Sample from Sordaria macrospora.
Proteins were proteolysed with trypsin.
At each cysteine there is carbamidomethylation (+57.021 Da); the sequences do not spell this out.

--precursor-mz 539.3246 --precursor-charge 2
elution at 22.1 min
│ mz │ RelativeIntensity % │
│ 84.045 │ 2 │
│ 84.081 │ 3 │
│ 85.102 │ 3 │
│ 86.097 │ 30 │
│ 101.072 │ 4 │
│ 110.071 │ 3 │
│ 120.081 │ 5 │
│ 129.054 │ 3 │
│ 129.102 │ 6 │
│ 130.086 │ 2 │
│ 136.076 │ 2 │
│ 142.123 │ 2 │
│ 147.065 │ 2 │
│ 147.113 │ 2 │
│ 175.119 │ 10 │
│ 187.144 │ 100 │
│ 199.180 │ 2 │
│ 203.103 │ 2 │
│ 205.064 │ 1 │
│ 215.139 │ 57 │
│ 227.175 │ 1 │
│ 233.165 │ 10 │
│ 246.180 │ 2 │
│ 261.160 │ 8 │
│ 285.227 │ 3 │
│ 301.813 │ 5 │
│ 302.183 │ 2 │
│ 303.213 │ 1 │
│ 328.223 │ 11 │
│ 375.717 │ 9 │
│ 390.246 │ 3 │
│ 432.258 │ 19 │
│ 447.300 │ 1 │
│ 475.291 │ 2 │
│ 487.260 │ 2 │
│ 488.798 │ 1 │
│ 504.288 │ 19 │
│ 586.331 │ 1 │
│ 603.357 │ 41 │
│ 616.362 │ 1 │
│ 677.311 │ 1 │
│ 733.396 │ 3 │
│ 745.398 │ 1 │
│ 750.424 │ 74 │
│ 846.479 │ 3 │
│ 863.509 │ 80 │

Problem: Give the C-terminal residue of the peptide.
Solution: R = arginine.

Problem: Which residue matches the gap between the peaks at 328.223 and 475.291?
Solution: The residue matching the gap of 147.068 is phenylalanine (F), residue mass 147.068.

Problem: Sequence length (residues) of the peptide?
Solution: Residues: 9.

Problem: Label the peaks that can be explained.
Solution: 187.144 -> a2, 863.509 -> y7, 750.424 -> y6, 215.139 -> b2, 603.357 -> y5, 86.097 -> imm L/I, 504.288 -> y4, 432.258 -> y7²⁺, 328.223 -> b3, 233.165 -> IF-CO internal, 175.119 -> y1, 375.717 -> y6²⁺, 261.160 -> IF internal, 120.081 -> imm F, 846.479 -> y7-NH3, 733.396 -> y6-NH3, 390.246 -> y3, 84.081 -> imm K-NH3, 302.183 -> y5²⁺, 199.180 -> II-CO internal, 487.260 -> y4-NH3, 475.291 -> b4, 227.175 -> II internal, 303.213 -> y2, 488.798 -> y8²⁺, 586.331 -> y5-NH3

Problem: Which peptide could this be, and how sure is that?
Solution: TIIFVNSKR, probability 99%

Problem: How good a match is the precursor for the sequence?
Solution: Using the theoretical m/z of 539.3244, one obtains an error of +0.4 ppm.

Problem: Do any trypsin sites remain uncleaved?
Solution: 1 found, after K8.

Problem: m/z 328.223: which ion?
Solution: The annotation at m/z 328.223 is b3, which stands for the first 3 residues (TII), charge 1+.

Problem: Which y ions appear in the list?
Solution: y1, y2, y3, y4, y5, y6, y7 and y8.